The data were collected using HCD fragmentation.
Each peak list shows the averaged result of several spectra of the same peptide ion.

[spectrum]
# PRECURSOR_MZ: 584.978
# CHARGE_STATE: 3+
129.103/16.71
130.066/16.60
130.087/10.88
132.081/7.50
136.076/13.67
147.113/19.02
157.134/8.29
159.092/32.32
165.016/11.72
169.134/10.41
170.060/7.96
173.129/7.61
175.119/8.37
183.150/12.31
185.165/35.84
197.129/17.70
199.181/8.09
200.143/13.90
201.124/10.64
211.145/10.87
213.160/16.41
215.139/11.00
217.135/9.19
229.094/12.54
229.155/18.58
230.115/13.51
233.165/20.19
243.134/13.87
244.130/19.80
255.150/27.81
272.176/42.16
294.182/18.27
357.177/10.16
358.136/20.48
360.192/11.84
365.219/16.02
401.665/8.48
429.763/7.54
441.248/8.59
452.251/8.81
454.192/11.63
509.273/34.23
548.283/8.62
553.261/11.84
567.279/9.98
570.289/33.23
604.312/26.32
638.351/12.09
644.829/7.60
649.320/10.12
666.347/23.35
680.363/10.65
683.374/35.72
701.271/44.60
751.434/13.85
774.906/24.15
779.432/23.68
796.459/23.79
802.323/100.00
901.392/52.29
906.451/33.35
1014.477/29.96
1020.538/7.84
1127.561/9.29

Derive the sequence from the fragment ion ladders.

Precursor at m/z 584.978 and 3+, hence neutral mass 1751.912 Da.

y ladder as read from the C-terminus, with water plus a proton (19.018) as the base:
y1 147.113: +128.095 = K
y2 294.182: +147.069 = F
y3 365.219: +71.037 = A
y4 452.251: +87.032 = S
y5 509.273: +57.022 = G
Difference between MH+ and the last y ion: 1243.65 = an unassigned stretch

The b-ion series, read from the N-terminus, with a start of 1.007 (one proton):
b2 213.160: +212.153 = a gap, perhaps L/I + V
b4 441.248: +228.088 = a gap, perhaps M + P, or N + N
b5 570.289: +129.041 = E
b6 683.374: +113.085 = L/I
b7 796.459: +113.085 = L/I

From b 796.459, y 509.273 and the neutral mass: 448.19 = an unassigned stretch

What the steps support is [gap 212.153][gap 228.088]ELL[gap 448.19]GSAFK; they leave the rest open. Any L could be I.

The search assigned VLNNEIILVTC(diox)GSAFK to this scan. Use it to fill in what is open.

212.153 = VL (calculated 212.152)
228.088 = NN (calculated 228.086)
448.19 = LVTC(diox) (calculated 448.199)
Its calculated mass is 1751.913 Da, and the precursor gives 1751.912.

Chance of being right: 99%
Marked peaks: 129.103 = y1-H2O; 130.087 = y1-NH3; 147.113 = y1; 185.165 = a2; 213.160 = b2; 294.182 = y2; 357.177 = int NEI; 358.136 = int NNE; 365.219 = y3; 441.248 = b4; 452.251 = y4; 509.273 = y5; 553.261 = b5-NH3; 570.289 = b5; 666.347 = b6-NH3; 683.374 = b6; 779.432 = b7-NH3; 796.459 = b7